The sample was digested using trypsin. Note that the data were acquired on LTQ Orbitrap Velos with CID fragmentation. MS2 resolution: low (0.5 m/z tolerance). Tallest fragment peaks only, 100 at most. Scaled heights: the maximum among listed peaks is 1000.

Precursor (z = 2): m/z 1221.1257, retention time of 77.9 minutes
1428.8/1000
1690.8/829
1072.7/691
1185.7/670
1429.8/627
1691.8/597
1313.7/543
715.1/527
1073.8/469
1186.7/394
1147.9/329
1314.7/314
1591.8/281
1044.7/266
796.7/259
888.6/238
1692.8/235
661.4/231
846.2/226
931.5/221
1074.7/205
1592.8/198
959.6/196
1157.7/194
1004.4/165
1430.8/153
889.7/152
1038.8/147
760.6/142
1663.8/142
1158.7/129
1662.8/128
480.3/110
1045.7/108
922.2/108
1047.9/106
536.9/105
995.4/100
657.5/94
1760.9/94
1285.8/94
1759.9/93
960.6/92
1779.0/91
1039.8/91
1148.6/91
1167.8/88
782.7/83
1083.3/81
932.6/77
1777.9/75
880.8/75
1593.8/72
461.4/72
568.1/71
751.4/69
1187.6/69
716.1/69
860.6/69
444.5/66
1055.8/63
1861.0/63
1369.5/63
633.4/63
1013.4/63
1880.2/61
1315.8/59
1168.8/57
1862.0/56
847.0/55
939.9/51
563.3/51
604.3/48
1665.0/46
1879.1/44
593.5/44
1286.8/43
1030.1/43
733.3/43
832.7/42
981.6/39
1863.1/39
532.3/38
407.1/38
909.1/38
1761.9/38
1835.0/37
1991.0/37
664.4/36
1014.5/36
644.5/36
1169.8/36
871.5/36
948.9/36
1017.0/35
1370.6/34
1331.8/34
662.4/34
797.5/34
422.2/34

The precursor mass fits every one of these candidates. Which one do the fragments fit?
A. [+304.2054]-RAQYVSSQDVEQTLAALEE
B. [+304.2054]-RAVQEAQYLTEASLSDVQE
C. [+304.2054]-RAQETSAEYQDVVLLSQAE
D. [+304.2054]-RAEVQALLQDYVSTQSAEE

Choose D, [+304.2054]-RAEVQALLQDYVSTQSAEE.

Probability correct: 99%
Peak assignments:
461.4: b1
532.3: b2
563.3: y5
633.4: a3
644.5: b3-NH3
657.5: b9++
661.4: b3
662.4: b3 isotope
715.1: b10++
733.3: y7-H2O
751.4: y7
760.6: b4
796.7: b11++
846.2: b12++
860.6: a5
871.5: b5-NH3
888.6: b5
889.7: b5 isotope
931.5: a6
959.6: b6
960.6: b6 isotope
1013.4: y9
1014.5: y9 isotope
1044.7: a7
1072.7: b7
1073.8: b7 isotope
1083.3: b17++
1147.9: b18++
1157.7: a8
1167.8: b8-H2O
1185.7: b8
1186.7: b8 isotope
1285.8: a9
1313.7: b9
1314.7: b9 isotope
1369.5: y12
1370.6: y12 isotope
1428.8: b10
1429.8: b10 isotope
1591.8: b11
1592.8: b11 isotope
1690.8: b12
1691.8: b12 isotope
1759.9: b13-H2O
1777.9: b13
1779.0: b13 isotope
1861.0: b14-H2O
1879.1: b14
1880.2: b14 isotope